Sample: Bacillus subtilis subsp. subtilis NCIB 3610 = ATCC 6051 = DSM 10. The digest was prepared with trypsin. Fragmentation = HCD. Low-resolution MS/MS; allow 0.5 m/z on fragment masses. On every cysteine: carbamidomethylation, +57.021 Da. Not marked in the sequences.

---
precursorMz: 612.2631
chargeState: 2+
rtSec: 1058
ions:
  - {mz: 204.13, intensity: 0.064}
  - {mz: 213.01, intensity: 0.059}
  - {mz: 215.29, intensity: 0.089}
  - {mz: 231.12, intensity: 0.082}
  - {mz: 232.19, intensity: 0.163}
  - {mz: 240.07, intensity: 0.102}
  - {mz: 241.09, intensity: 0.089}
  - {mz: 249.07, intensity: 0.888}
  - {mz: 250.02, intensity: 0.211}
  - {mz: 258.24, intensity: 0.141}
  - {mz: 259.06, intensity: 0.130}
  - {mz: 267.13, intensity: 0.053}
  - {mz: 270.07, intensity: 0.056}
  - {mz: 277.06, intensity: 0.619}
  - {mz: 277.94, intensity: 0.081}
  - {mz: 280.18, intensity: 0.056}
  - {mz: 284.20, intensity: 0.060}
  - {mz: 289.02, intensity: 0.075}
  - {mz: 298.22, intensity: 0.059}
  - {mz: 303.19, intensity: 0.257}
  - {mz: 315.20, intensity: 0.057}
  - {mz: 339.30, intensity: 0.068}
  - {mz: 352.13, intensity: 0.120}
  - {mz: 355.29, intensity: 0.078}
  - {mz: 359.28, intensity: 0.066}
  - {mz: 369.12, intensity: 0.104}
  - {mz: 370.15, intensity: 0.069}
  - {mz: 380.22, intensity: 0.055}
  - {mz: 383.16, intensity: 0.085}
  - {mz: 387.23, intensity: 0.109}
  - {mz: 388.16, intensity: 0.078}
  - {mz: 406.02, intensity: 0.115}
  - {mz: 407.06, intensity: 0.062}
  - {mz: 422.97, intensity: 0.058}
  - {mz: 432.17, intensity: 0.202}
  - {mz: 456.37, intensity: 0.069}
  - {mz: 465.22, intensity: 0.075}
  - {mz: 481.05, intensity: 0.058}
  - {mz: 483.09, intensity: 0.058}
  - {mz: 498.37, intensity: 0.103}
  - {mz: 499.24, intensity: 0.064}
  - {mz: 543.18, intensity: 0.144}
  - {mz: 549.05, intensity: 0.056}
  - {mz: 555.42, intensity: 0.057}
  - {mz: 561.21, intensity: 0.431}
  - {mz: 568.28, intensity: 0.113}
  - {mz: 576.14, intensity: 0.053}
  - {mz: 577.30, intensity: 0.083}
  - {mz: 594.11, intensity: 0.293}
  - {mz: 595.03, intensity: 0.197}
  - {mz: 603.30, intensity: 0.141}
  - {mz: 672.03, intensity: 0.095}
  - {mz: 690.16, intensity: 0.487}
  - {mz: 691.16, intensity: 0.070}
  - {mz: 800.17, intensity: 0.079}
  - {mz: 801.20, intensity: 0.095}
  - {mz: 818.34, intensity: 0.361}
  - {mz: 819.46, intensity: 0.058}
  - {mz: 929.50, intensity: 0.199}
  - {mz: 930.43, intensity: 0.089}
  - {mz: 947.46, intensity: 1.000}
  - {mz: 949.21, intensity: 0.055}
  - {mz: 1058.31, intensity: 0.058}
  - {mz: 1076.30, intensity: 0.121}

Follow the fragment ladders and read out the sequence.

Given a precursor m/z of 612.2631 and a charge of 2+, the neutral mass equals 1222.512 Da.

y ladder (C-terminus first), start = water + proton (19.018):
y2 232.19: +213.17 = a gap (could be G + R, or N + V, in either order)
y3 303.19: +71.00 = A
y4 432.17: +128.98 = E
y5 561.21: +129.04 = E
y6 690.16: +128.95 = E
y7 818.34: +128.18 = K/Q
y8 947.46: +129.12 = E
y9 1076.30: +128.84 = E
What remains between the final y ion and the whole peptide (MH+)? 147.22 = F

b-ion series, N-terminus onward, starting at 1.007 (a proton):
b2 277.06: +276.05 = a gap (could be E + F, or E + M(+15.99), or L/I + Y, in either order)
b3 406.02: +128.96 = E

Reading, N- to C-terminus: FEE(K/Q)EEEA{213.17} (unresolved stretches are given as masses).

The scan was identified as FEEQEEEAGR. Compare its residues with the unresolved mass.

GR weighs 213.123, for the gap of 213.17.
Peptide mass: 1222.510 Da (calculated).

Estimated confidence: near certain
Peak annotations:
232.19: y2
249.07: a2
277.06: b2
303.19: y3
406.02: b3
432.17: y4
543.18: y5-H2O
561.21: y5
603.30: p-H2O 2+
690.16: y6
691.16: y6 isotope
800.17: y7-H2O
801.20: y7-NH3
818.34: y7
819.46: y7 isotope
947.46: y8
1058.31: y9-H2O
1076.30: y9